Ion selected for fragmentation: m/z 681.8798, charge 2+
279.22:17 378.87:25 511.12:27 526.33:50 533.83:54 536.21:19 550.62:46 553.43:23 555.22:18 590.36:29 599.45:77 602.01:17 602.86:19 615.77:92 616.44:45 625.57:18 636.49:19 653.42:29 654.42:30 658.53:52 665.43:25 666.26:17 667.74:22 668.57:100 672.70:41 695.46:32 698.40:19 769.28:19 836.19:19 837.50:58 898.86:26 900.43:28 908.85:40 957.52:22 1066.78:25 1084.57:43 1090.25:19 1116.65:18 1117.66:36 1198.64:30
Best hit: LVEAIAATDTVLF
ID confidence: low
Neutral mass: 1361.745 Da
Ions assigned:
279.22 17 y2+
378.87 25 ?
511.12 27 ?
526.33 50 b5+
533.83 54 ?
536.21 19 ?
550.62 46 ?
553.43 23 ?
555.22 18 ?
590.36 29 ?
599.45 77 ?
602.01 17 ?
602.86 19 ?
615.77 92 ?
616.44 45 ?
625.57 18 ?
636.49 19 ?
653.42 29 ?
654.42 30 ?
658.53 52 ?
665.43 25 ?
666.26 17 ?
667.74 22 ?
668.57 100 b7+
672.70 41 prec-H2O++
695.46 32 y6+
698.40 19 ?
769.28 19 ?
836.19 19 ?
837.50 58 y8+
898.86 26 ?
900.43 28 ?
908.85 40 ?
957.52 22 ?
1066.78 25 ?
1084.57 43 b11+
1090.25 19 ?
1116.65 18 ?
1117.66 36 ?
1198.64 30 ?

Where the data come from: Sample species: Acanthamoeba castellanii. Experimental condition: strain: ATCC 30010; material: extracellular vesicles from culture supernatant; medium: PYG medium (proteose peptone yeast extract glucose); extract: exosome-like vesicle protein, trypsin digest, desalted. Proteins were cut into peptides with trypsin. Acquired on LTQ Orbitrap with CID. MS2 resolution: low (0.5 m/z tolerance).